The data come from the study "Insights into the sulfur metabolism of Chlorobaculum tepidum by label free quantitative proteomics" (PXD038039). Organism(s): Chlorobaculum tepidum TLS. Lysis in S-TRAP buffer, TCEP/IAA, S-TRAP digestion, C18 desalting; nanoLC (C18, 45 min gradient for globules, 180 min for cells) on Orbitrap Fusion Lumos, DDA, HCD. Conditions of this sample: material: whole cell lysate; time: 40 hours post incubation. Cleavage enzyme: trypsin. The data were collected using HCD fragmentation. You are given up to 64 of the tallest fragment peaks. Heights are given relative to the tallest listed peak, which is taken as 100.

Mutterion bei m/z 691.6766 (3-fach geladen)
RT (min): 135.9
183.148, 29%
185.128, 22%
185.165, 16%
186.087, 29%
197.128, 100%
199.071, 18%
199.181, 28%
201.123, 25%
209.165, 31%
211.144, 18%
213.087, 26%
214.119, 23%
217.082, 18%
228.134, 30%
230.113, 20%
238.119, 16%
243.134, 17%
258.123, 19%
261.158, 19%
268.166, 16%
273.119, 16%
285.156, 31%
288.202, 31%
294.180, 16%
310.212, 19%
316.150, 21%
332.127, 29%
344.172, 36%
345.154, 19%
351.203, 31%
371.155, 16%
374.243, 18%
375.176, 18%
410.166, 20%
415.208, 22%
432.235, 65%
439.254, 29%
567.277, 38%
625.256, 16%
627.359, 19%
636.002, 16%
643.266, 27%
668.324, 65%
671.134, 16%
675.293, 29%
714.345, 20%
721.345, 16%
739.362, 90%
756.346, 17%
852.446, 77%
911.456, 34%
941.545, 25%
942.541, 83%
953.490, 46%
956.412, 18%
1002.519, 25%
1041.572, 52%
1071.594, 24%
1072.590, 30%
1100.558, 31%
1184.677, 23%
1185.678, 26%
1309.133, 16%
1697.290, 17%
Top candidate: ETASGQSVVNFTLATSEGFK (90%)
Formula: C90H141N23O33
Share of listed intensity explained: 27%
Bonds covered: 8 of 19
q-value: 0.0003
Protein match: Single-stranded DNA-binding protein 1 (ssb1, Q8KB47)
Protein positions: 22-41
Fragment annotation:
183.148, 29% ?
185.128, 22% ?
185.165, 16% ?
186.087, 29% ?
197.128, 100% ?
199.071, 18% ?
199.181, 28% ?
201.123, 25% ?
209.165, 31% ?
211.144, 18% ?
213.087, 26% b2-H2O
214.119, 23% ?
217.082, 18% ?
228.134, 30% ?
230.113, 20% ?
238.119, 16% ?
243.134, 17% ?
258.123, 19% ?
261.158, 19% ?
268.166, 16% ?
273.119, 16% int SGQ
285.156, 31% ?
288.202, 31% ?
294.180, 16% y2
310.212, 19% ?
316.150, 21% ?
332.127, 29% ?
344.172, 36% ?
345.154, 19% ?
351.203, 31% y3
371.155, 16% b4-H2O
374.243, 18% ?
375.176, 18% ?
410.166, 20% ?
415.208, 22% ?
432.235, 65% ?
439.254, 29% ?
567.277, 38% y5
625.256, 16% ?
627.359, 19% ?
636.002, 16% ?
643.266, 27% b7-H2O
668.324, 65% y6
671.134, 16% ?
675.293, 29% ?
714.345, 20% ?
721.345, 16% y7-H2O
739.362, 90% y7
756.346, 17% ?
852.446, 77% y8
911.456, 34% ?
941.545, 25% ?
942.541, 83% ?
953.490, 46% y9
956.412, 18% ?
1002.519, 25% ?
1041.572, 52% ?
1071.594, 24% ?
1072.590, 30% ?
1100.558, 31% y10
1184.677, 23% ?
1185.678, 26% ?
1309.133, 16% ?
1697.290, 17% ?